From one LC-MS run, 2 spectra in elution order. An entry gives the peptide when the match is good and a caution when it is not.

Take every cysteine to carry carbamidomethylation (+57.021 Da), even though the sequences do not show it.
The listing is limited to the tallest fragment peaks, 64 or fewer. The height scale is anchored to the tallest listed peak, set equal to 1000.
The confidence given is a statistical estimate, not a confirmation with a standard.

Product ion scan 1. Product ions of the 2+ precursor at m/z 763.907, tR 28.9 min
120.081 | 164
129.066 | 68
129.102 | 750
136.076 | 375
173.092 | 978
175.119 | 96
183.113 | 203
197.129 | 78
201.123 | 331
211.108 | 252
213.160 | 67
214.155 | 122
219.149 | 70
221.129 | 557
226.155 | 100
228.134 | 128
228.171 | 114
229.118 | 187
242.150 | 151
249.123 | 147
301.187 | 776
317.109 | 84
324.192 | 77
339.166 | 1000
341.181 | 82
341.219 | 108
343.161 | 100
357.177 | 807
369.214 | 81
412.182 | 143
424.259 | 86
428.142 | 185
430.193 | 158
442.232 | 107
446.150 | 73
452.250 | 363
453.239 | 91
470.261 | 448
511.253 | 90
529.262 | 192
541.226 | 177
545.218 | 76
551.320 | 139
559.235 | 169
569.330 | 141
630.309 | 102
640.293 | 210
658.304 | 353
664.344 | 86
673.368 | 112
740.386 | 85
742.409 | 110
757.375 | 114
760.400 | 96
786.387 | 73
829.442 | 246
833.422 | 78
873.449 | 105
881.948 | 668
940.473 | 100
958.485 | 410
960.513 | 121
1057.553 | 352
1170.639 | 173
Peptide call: no confident match
Observed mass: 1525.799 Da

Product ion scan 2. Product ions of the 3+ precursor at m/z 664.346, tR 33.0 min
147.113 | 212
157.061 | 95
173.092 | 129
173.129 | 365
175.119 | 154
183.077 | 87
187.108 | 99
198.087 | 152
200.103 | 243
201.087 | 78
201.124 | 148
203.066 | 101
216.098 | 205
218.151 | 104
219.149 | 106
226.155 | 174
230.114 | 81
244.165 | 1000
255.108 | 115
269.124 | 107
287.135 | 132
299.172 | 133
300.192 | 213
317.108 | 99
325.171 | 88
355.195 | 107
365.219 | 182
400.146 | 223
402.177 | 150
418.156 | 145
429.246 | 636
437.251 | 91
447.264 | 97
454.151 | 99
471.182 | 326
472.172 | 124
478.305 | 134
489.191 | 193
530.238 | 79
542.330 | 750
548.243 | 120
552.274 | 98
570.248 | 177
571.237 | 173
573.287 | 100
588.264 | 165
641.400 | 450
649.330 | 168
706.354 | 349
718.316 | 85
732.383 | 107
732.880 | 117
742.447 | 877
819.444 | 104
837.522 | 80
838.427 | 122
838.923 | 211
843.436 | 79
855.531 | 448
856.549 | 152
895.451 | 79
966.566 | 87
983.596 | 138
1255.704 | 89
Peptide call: no peptide assigned
Observed mass: 1990.016 Da

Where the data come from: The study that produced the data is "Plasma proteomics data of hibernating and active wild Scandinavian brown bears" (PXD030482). This one is from Ursus arctos arctos. The sample: material: blood plasma (EDTA); extract: 50K MWCO filter permeate. Proteolysis: trypsin. Spectra were acquired by HCD fragmentation; the instrument was Q Exactive HF.